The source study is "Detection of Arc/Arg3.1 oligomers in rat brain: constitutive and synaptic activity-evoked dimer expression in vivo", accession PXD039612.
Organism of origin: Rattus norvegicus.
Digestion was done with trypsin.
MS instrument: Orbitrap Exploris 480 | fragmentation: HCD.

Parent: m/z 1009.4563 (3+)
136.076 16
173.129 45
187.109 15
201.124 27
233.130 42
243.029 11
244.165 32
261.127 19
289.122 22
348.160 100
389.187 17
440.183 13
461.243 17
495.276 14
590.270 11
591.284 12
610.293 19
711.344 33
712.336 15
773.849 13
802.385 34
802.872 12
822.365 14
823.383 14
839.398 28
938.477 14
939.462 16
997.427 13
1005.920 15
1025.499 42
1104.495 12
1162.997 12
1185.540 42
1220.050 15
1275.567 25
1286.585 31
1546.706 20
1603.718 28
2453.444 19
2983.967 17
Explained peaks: 244.165 [y2 +PK], 495.276 [y4 +NH], 610.293 [y5 +D], 711.344 [y6 +T], 839.398 [y7 +Q], 938.477 [y8 +V], 1025.499 [y9 +S], 1185.540 [y10 +C[Carbamidomethyl]], 1286.585 [y11 +T], 1546.706 [y13 +PY], 773.849 [y13++], 1603.718 [y14 +G], 1005.920 [y17++ +YDE], 201.124 [b2 +SI], 348.160 [b3 +M[Oxidation]], 461.243 [b4 +I], 822.365 [y7-NH3], 997.427 [y17-NH3++], 173.129 [a2], 187.109 [internal-SV], 233.130 [internal-IM[Oxidation]-CO], 261.127 [internal-IM[Oxidation]], 389.187 [internal-M[Oxidation]IQ], 136.076 [Imm-Y]
Peptide: SIM[Oxidation]IQNVDVYDEGPYTC[Carbamidomethyl]SVQTDNHPK (99%)
Precursor mass error: +1.2 ppm | Bonds covered: 15 of 25 | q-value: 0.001 | Source protein: Opioid-binding protein/cell adhesion molecule (Opcml, P32736) | Location: 99-124 | Organism: Rattus norvegicus | Measured neutral mass: 3025.347 Da | Cleavage: one end was not made by the enzyme | Stretches of unproven order: S1-I2, Q5-V9, Y10-E12, P14-Y15, N23-H24, P25-K26